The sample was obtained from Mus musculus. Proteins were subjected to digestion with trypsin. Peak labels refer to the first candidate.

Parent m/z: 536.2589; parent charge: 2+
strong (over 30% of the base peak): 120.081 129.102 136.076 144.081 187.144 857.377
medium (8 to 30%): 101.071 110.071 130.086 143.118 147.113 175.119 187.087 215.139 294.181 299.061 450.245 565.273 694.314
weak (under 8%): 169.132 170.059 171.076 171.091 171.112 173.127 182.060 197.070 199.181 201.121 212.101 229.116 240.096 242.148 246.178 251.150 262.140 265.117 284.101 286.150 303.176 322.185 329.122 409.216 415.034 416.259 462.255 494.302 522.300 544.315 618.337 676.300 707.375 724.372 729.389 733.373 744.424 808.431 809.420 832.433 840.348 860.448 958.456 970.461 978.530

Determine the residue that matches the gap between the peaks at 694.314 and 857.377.
Here the gap is 163.063, a match for tyrosine (Y) with its residue mass of 163.063.

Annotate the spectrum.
[(187.144, "a2"), (857.377, "y6"), (136.076, "Y immonium"), (120.081, "F immonium"), (694.314, "y5"), (215.139, "b2"), (175.119, "y1"), (450.245, "y3"), (565.273, "y4"), (101.071, "Q immonium"), (286.150, "y2-NH3"), (970.461, "y7"), (840.348, "y6-NH3"), (676.300, "y5-H2O"), (303.176, "y2")]

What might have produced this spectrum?
TLYEN(deam)FQR
Confidence in the match: 99%

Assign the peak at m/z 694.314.
The signal at m/z 694.314 is annotated y5: the last 5 residues (ENFQR), charge 1+.

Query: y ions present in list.
y1, y2, y3, y4, y5, y6 and y7.

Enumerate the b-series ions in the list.
b2.